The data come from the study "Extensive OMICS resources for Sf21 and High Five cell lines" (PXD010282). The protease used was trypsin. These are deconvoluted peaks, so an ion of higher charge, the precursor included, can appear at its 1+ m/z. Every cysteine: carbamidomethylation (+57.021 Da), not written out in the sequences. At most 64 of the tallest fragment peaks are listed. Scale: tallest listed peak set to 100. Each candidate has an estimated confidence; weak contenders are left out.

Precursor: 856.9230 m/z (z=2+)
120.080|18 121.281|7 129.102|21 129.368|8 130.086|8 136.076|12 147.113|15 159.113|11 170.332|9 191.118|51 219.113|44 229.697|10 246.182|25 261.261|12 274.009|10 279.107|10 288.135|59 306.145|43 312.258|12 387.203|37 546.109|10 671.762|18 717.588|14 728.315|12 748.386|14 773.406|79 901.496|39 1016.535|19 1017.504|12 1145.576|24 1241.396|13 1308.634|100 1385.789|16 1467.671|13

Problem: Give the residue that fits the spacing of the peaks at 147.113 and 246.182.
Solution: Observed difference: 99.069. Matching residue: valine (V). Residue mass: 99.068.

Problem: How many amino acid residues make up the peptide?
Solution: A total of 15 residues.

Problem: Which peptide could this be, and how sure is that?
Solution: AFSVYEDKPTEAEVK (99%)

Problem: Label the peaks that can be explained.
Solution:
- 1308.63: y11
- 773.41: y7
- 288.14: b3-H2O
- 191.12: a2
- 219.11: b2
- 306.15: b3
- 901.50: y8
- 387.20: y7^2
- 246.18: y2
- 1145.58: y10
- 129.10: y1-H2O
- 1016.54: y9
- 120.08: immonium F
- 147.11: y1
- 1467.67: b13
- 136.08: immonium Y
- 130.09: y1-NH3

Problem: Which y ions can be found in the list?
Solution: y1, y2, y7, y8, y9, y10 and y11.

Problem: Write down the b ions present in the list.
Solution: b2, b3 and b13.

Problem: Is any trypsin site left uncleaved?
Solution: There are none.